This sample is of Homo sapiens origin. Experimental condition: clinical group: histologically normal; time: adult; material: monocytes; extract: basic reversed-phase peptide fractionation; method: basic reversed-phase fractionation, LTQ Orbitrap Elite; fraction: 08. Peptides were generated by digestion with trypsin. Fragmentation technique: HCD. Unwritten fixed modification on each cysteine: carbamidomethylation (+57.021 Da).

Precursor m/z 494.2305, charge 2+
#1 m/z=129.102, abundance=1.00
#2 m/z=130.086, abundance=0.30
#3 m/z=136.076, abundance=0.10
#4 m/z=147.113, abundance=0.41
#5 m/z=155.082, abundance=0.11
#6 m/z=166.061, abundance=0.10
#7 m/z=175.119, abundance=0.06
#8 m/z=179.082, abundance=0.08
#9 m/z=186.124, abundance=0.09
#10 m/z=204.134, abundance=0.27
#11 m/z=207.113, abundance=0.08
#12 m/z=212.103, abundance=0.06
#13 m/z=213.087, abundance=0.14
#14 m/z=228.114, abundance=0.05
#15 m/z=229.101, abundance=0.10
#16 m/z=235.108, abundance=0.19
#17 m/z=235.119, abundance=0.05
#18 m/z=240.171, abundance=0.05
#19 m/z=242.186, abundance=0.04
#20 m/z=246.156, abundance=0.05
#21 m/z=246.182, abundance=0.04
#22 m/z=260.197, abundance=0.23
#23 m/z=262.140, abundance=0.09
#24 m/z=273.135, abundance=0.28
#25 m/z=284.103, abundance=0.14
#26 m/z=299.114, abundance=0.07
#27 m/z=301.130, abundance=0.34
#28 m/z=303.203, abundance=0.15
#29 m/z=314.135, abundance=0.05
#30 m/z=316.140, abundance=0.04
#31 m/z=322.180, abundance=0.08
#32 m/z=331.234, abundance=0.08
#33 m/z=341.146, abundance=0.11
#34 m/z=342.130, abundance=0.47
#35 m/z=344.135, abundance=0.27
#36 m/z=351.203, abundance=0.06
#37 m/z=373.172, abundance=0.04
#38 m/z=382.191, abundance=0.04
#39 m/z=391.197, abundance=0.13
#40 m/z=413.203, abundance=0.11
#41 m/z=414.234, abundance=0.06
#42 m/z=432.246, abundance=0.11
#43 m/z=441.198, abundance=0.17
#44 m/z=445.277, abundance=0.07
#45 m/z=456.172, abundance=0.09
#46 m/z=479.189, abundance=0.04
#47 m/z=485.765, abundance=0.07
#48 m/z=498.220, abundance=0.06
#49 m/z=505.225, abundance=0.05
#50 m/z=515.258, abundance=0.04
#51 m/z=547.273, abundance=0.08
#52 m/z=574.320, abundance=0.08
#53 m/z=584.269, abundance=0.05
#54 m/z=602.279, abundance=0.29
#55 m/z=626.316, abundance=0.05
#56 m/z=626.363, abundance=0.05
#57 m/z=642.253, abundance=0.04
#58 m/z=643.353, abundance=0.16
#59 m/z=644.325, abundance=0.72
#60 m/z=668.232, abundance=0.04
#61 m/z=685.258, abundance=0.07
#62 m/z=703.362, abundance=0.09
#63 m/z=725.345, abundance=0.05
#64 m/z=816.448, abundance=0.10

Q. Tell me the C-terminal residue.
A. Lysine [K].

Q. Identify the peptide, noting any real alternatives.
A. [Carbamyl]-YHPDEVGK
Estimated confidence: firm

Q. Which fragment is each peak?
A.
y1-H2O	129.102
y6	644.325
int. PDE	342.130
y1	147.113
y1-NH3	130.086
y2	204.134
b2	344.135
int. PDEV	441.198
y3	303.203
y7++	391.197
y4	432.246
imm(Y)	136.076
y2-H2O	186.124
a1	179.082
y5	547.273
b5	685.258
y4-H2O	414.234
int. PDEVG	498.220
y6-H2O	626.316
int. HPDE	479.189
a2	316.140
y7-H2O++	382.191

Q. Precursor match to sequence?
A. The computed m/z is 494.2302; the error is therefore +0.7 ppm.

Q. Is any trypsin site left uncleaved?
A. No.